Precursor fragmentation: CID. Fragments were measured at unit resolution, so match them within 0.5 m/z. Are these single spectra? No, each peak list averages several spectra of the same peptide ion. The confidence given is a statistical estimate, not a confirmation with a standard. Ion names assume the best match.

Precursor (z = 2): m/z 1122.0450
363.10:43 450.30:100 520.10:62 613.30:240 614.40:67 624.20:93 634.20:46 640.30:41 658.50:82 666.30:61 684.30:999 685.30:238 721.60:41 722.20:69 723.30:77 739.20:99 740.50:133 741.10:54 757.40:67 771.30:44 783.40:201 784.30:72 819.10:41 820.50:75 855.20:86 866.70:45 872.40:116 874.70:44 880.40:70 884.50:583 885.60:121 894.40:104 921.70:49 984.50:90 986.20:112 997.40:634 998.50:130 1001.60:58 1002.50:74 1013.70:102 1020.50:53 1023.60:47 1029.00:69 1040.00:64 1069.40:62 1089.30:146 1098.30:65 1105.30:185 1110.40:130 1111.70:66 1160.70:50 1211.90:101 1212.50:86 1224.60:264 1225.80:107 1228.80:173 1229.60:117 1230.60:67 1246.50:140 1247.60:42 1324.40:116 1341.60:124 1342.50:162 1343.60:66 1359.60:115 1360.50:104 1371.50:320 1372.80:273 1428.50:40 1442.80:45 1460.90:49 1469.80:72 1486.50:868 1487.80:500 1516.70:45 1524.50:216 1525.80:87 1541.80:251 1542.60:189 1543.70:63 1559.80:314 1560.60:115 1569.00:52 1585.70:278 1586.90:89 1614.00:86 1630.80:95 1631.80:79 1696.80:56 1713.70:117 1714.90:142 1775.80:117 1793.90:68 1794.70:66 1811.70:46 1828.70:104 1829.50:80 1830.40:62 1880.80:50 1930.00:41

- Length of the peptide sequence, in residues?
  The peptide is 20 residues long.

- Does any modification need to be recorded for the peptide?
  None to report.

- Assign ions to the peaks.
  y3 363.10 | y4 450.30 | y5 613.30 | y6 684.30 | y7 783.40 | y8 884.50 | y9 997.40 | y10 1110.40 | y11 1224.60 | y12 1371.50 | y13 1486.50 | y14 1585.70 | y15 1713.70 | y16 1828.70 | y17 1930.00 | b7 757.40 | b8 872.40 | b11 1246.50 | b12 1359.60 | b14 1559.80 | b15 1630.80 | b16 1793.90 | b17 1880.80 | y6-H2O 666.30 | y13-NH3 1469.80 | y15-NH3 1696.80 | y16-NH3 1811.70 | b6-H2O 640.30 | b7-H2O 739.20 | b8-NH3 855.20 | b9-NH3 1002.50 | b12-H2O 1341.60 | b12-NH3 1342.50 | b13-H2O 1442.80 | b14-H2O 1541.80 | b16-H2O 1775.80 | y5 13C 614.40 | y6 13C 685.30 | y7 13C 784.30 | y8 13C 885.60 | y9 13C 998.50 | b11 13C 1247.60 | b12-NH3 13C 1343.60 | b12 13C 1360.50 | b15 13C 1631.80 | y16 13C 1829.50

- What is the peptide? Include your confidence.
  * AQNTDQVDFNILTVAYSSEK (confidence 0.99)

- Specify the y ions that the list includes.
  y3, y4, y5, y6, y7, y8, y9, y10, y11, y12, y13, y14, y15, y16 and y17.